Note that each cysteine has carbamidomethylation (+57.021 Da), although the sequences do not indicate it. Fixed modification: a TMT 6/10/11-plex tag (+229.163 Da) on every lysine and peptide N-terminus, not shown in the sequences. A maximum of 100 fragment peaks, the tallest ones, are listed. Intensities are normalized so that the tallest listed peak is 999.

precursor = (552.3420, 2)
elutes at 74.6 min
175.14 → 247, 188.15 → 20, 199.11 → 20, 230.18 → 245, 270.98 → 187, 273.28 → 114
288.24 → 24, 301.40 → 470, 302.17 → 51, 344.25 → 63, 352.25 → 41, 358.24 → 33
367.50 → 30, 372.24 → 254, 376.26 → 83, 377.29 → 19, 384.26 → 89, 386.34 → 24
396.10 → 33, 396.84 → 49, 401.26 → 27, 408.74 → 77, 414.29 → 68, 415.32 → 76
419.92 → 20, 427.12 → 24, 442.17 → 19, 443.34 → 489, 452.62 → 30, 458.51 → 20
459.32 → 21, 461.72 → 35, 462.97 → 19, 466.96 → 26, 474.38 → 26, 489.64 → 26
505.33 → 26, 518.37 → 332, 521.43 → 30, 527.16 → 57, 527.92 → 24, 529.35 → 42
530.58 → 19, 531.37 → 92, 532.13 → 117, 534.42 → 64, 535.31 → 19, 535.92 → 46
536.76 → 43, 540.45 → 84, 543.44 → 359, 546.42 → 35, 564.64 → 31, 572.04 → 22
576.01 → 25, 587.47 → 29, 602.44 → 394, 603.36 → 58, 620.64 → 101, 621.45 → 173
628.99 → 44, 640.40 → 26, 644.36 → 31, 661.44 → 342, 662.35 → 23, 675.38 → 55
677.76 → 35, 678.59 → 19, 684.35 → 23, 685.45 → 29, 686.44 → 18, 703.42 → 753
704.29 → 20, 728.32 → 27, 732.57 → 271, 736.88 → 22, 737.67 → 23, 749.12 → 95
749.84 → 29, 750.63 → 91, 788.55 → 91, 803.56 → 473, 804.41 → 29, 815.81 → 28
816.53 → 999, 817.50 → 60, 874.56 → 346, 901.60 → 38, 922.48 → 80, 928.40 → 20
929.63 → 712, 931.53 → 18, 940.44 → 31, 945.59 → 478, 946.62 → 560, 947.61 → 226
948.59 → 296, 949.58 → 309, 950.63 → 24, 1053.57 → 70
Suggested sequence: AAAPYLLR
How sure: high, 99%
Competing matches: none in contention
Elemental formula: C49[13C]4H87N12[15N]O12
Calculated monoisotopic mass: 1102.6702 Da
Mass error: -0.7 ppm
Backbone bonds with an ion: 7 of 7
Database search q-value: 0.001
Taxon: Homo sapiens
Measured neutral mass: 1102.669 Da
Order not shown by the fragments: none
Annotated peaks: 175.14 [y1+] | 273.28 [a1+] | 288.24 [y2+] | 301.40 [b1+] | 344.25 [a2+] | 372.24 [b2+] | 384.26 [y3-NH3+] | 401.26 [y3+] | 415.32 [a3+] | 443.34 [b3+] | 540.45 [b4+] | 543.44 [precursor-H2O++] | 546.42 [y4-H2O+] | 661.44 [y5+] | 662.35 [y5+ isotope] | 685.45 [b5-H2O+] | 703.42 [b5+] | 704.29 [b5+ isotope] | 732.57 [y6+] | 788.55 [a6+] | 803.56 [y7+] | 804.41 [y7+ isotope] | 816.53 [b6+] | 817.50 [b6+ isotope] | 901.60 [a7+] | 929.63 [b7+]

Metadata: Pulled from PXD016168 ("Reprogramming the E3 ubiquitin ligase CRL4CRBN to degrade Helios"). Taxon: Homo sapiens. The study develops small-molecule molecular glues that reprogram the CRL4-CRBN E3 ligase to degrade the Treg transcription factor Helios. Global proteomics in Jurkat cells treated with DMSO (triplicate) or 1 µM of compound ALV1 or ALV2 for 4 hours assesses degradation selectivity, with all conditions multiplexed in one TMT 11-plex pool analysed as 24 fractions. Conditions of this sample: run type: fraction series; strain: Jurkat; material: cells; health: T-cell acute lymphoblastic leukemia cell line; time: 4 hours; tmt channels: vehicle (DMSO) x3, ALV1 1 µM, ALV2 1 µM; fraction: 24. Proteins were cut into peptides with trypsin. These are CID spectra acquired on Orbitrap Fusion Lumos. Fragment m/z values are accurate only to about 0.5.